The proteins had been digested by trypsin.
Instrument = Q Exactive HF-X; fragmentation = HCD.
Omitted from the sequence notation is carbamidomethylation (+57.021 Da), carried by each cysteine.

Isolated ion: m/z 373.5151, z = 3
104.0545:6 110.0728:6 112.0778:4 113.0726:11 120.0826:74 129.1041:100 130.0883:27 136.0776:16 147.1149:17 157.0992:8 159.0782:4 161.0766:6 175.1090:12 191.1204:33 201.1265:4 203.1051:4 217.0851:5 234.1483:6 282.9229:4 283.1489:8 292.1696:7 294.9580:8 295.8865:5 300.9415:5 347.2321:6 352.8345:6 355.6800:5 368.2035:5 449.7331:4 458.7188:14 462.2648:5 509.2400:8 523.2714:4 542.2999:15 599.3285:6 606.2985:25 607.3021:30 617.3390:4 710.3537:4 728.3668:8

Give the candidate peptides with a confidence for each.
TTGMEHDLSK
Est. probability: 99%

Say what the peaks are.
104.0545 [immonium M]; 110.0728 [immonium H]; 129.1041 [y1-H2O]; 130.0883 [y1-NH3]; 147.1149 [y1]; 175.1090 [a2]; 203.1051 [b2]; 234.1483 [y2]; 347.2321 [y3]; 355.6800 [y6-H2O^2]; 458.7188 [y8^2]; 462.2648 [y4]; 509.2400 [y9^2]; 599.3285 [y5]; 710.3537 [y6-H2O]; 728.3668 [y6]

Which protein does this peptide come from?
Flavocytochrome c (RAK27_07835, A0AAW9K2B2, Carnobacterium maltaromaticum), residues 420 to 429.